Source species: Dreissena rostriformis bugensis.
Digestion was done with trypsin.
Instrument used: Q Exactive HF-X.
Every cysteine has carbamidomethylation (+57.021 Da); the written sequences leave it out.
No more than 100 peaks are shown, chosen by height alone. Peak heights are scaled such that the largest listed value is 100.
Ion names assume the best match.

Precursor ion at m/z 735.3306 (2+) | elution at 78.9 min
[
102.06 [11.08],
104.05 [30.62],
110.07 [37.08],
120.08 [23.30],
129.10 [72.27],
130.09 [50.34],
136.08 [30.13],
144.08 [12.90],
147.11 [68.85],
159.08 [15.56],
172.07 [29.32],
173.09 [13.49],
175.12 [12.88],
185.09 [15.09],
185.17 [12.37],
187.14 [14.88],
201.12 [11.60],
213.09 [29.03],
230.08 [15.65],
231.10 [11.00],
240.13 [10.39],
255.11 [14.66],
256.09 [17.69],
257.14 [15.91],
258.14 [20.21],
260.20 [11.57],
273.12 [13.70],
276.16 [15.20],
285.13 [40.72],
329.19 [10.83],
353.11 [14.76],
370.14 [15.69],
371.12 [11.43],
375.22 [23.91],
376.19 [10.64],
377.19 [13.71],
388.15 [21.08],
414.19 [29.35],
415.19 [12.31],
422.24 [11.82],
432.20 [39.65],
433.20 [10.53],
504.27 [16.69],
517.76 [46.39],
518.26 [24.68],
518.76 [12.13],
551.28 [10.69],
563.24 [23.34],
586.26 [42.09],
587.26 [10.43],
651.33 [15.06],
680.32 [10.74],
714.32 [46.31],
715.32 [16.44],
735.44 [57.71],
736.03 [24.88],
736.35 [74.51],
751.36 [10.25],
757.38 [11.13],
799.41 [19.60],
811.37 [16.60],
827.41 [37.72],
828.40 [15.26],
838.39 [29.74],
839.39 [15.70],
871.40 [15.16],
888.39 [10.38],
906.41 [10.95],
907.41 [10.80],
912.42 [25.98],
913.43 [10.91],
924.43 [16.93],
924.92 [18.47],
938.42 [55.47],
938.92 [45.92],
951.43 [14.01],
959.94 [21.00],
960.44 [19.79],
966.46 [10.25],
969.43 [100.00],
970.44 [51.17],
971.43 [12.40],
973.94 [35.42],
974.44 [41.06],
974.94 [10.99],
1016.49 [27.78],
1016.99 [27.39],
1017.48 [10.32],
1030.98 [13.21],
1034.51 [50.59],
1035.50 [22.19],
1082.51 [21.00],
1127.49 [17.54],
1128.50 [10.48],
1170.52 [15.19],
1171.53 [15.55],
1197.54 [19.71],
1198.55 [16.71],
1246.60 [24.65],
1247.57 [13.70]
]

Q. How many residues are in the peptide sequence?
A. Number of residues: 13.

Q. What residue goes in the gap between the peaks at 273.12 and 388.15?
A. The spacing of 115.03 matches aspartate (D), whose residue mass is 115.03.

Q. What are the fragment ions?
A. 147.11 [y1]; 276.16 [y2]; 375.22 [y3]; 504.27 [y4]; 651.33 [y5]; 811.37 [y6]; 912.42 [y7]; 969.43 [y8]; 1082.51 [y9]; 1197.54 [y10]; 172.07 [b2]; 273.12 [b3]; 388.15 [b4]; 129.10 [y1-H2O]; 130.09 [y1-NH3]; 258.14 [y2-H2O]; 951.43 [y8-H2O]; 255.11 [b3-H2O]; 256.09 [b3-NH3]; 370.14 [b4-H2O]; 371.12 [b4-NH3]; 144.08 [a2]; 376.19 [FEV internal]; 102.06 [immonium E]; 120.08 [immonium F]; 913.43 [y7 13C]; 970.44 [y8 13C]; 971.43 [y8 13C2]; 1198.55 [y10 13C]

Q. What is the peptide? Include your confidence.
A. NGTDLGTCFEVEK
ID confidence: 99%

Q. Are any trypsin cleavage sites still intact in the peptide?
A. No, none.

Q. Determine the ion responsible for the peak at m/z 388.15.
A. The signal at m/z 388.15 corresponds to b4, namely the first 4 residues (NGTD), charge 1+.

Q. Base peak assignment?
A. The peak at m/z 969.43 comes from y8, that is, the last 8 residues (GTCFEVEK), charge 1+.